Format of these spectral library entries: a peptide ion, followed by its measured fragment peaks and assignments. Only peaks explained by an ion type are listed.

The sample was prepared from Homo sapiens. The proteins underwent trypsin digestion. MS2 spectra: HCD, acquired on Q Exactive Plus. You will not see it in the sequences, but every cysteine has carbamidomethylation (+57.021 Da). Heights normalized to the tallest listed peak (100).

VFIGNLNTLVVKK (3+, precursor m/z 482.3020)
120.08 100 F immonium
129.10 31 y1-18
130.09 8 y1-17
143.12 2 internal IG-28
147.11 13 y1
171.11 6 internal IG
172.07 11 internal GN
185.16 4 internal LV-28
187.14 3 internal TL-28
200.14 5 internal NL-28
213.16 3 internal LV
215.14 3 internal TL
216.10 2 internal NT
219.15 60 a2
228.14 4 internal NL
228.17 8 internal VK
233.16 28 internal FI-28
247.14 23 b2
257.20 4 y2-18
261.16 6 internal FI
275.21 16 y2
285.16 18 internal IGN
311.17 2 internal LNT-18
314.21 4 internal TLV
329.18 5 internal LNT
374.28 13 y3
398.24 2 internal IGNL
428.25 5 internal NTLV
457.80 3 y8(2+)
473.34 13 y4
506.32 2 y9-17(2+)
514.83 3 y9(2+)
534.83 4 y10-17(2+)
543.34 10 y10(2+)
586.43 8 y5
599.88 6 y11(2+)
687.48 10 y6
783.51 3 y7-18
784.50 5 y7-17
801.52 18 y7
897.57 2 y8-17
914.60 7 y8
1028.64 4 y9
1067.66 2 y10-18
1068.65 5 y10-17
1085.67 16 y10
ID confidence: 0.99